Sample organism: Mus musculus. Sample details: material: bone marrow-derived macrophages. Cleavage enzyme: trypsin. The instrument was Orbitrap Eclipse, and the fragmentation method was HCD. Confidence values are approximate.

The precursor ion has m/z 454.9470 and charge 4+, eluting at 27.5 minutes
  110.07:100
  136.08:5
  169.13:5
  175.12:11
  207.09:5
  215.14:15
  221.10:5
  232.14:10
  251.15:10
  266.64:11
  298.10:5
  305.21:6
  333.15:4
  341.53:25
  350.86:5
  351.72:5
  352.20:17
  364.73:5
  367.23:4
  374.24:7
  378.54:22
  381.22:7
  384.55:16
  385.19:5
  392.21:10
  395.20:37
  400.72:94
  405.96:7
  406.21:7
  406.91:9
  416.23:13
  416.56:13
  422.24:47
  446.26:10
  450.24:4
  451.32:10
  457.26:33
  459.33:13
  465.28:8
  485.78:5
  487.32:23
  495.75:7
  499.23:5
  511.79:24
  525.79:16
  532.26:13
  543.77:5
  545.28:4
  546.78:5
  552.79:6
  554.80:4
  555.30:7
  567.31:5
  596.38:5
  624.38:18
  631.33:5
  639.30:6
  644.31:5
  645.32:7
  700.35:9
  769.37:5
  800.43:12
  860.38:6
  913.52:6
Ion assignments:
m/z 175.12: y1 +R
m/z 232.14: y2 +G
m/z 395.20: y3 +Y
m/z 532.26: y4 +H
m/z 266.64: y4++
m/z 631.33: y5 +V
m/z 700.35: y6-H3PO4
m/z 860.38: y7-H3PO4
m/z 499.23: y8-H3PO4++
m/z 487.32: b2-H3PO4
m/z 624.38: b3-H3PO4
m/z 381.22: b4-H3PO4++
m/z 110.07: immonium H
m/z 136.08: immonium Y
m/z 305.21: tag ion
Top hit: (tmtpro)-S(ph)LHHC(cam)S(ph)VHYGR (confidence 99%)
Modifications: a TMTpro tag on the N-terminus, phosphorylation on S1, carbamidomethylation on C5 and phosphorylation on S6
Formula: C65[13C]7H112N22[15N]2O25P2S
Theoretical neutral mass: 1815.7602 Da
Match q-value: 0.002
Species: Mus musculus
Stretches of unproven order: S1-S6